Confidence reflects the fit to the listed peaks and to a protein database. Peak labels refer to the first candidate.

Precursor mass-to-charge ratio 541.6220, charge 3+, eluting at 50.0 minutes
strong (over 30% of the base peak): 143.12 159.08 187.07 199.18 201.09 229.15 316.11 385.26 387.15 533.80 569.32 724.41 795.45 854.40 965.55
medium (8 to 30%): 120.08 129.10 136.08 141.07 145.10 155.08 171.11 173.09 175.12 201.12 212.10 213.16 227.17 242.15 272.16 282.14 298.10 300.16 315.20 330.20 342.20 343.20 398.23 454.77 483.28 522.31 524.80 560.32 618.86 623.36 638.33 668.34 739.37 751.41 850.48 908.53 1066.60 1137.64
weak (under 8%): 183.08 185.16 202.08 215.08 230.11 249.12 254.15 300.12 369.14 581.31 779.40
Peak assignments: y1 +R = 175.12 | y3 +PI = 385.26 | y4 +H = 522.31 | y5 +T = 623.36 | y6 +T = 724.41 | y7 +A = 795.45 | y7²⁺ = 398.23 | y8 +L = 908.53 | y8²⁺ = 454.77 | y9 +G = 965.55 | y9²⁺ = 483.28 | y10 +T = 1066.60 | y10²⁺ = 533.80 | y11 +A = 1137.64 | y11²⁺ = 569.32 | y12²⁺ +V = 618.86 | b2 +DA = 187.07 | b3 +E = 316.11 | b4 +A = 387.15 | b14²⁺ = 668.34 | y10-H2O²⁺ = 524.80 | y11-H2O²⁺ = 560.32 | b3-H2O = 298.10 | b4-H2O = 369.14 | a2 = 159.08 | internal AV-CO = 143.12 | internal AT-CO = 145.10 | internal AT-H2O = 155.08 | internal AV = 171.11 | internal AT = 173.09 | internal AE-H2O = 183.08 | internal AE = 201.09 | internal ATG-H2O = 212.10 | internal ATG = 230.11 | internal AVA = 242.15 | internal VAT-H2O = 254.15 | internal VAT = 272.16 | internal EAV-H2O = 282.14 | internal EAV = 300.16 | internal AVAT = 343.20
Candidate peptides:
1. DAEAVATGLATTHPIR (0.99)
Modifications: none
Calculated mass: 1621.8424 Da
Bonds covered: 14 of 15

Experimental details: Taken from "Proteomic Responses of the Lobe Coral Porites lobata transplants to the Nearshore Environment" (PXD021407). Sampled organism(s): Porites lobata. Sample conditions: material: coral fragment; extract: host S9 post-mitochondrial protein fraction, tryptic digest. The proteins underwent trypsin digestion. Instrument: Q Exactive, HCD.